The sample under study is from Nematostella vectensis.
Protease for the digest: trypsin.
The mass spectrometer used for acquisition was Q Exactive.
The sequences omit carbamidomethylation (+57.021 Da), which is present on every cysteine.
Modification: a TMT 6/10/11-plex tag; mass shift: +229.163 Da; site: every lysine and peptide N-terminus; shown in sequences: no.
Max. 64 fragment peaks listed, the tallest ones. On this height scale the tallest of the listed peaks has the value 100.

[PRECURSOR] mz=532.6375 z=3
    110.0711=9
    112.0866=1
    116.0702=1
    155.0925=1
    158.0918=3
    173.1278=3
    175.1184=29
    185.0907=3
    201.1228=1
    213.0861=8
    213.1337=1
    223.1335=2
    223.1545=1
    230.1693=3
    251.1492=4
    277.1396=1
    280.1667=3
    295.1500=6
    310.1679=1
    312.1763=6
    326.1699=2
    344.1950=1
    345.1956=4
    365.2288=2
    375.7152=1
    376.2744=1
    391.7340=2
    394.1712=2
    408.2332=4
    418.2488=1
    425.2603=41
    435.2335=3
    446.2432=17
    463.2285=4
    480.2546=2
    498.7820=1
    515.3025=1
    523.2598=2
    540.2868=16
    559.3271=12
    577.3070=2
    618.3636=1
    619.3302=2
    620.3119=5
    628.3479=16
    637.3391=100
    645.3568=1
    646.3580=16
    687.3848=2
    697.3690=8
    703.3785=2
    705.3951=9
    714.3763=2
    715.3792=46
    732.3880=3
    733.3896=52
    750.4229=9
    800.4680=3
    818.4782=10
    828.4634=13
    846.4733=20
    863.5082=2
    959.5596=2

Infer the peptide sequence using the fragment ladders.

The precursor appears at m/z 532.6375 with charge 3+; its neutral mass is 1594.891 Da.

The y series is read from the C-terminus and starts from water plus a proton (19.018):
y1 175.1184: +156.1006 = R
y2 312.1763: +137.0579 = H
y3 425.2603: +113.0840 = L/I
y4 540.2868: +115.0265 = D
y5 637.3391: +97.0523 = P
y6 750.4229: +113.0838 = L/I
y7 863.5082: +113.0853 = L/I
Delta (MH+ - last y): 732.39 = a gap, left open

b ions read from the N-terminal end; the starting point is a proton (1.007):
b1 345.1956: +344.1883 = D with the terminal +229.16
b2 446.2432: +101.0476 = T
b3 559.3271: +113.0839 = L/I
b4 646.3580: +87.0309 = S
b5 733.3896: +87.0316 = S
b6 846.4733: +113.0837 = L/I
b7 959.5596: +113.0863 = L/I

This spectrum was matched to DTLSSLLPDLHR, which has a computed mass of 1594.888 Da. These steps cannot tell L from I.

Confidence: 0.99
Peaks accounted for: 175.1184 y1, 312.1763 y2, 425.2603 y3, 213.1337 y3 2+, 540.2868 y4, 637.3391 y5, 750.4229 y6, 375.7152 y6 2+, 863.5082 y7, 345.1956 b1, 446.2432 b2, 559.3271 b3, 646.3580 b4, 733.3896 b5, 846.4733 b6, 959.5596 b7, 158.0918 y1-NH3, 295.1500 y2-NH3, 408.2332 y3-NH3, 523.2598 y4-NH3, 619.3302 y5-H2O, 620.3119 y5-NH3, 310.1679 y5-H2O 2+, 628.3479 b4-H2O, 715.3792 b5-H2O, 828.4634 b6-H2O, 418.2488 a2, 618.3636 a4, 705.3951 a5, 818.4782 a6, 173.1278 LS-CO internal, 185.0907 PD-CO internal, 201.1228 LS internal, 213.0861 PD internal, 223.1545 LH-CO internal, 251.1492 LH internal, 326.1699 LPD internal, 463.2285 PDLH internal, 110.0711 Imm-H, 112.0866 Imm-R-NH3, 230.1693 intact tag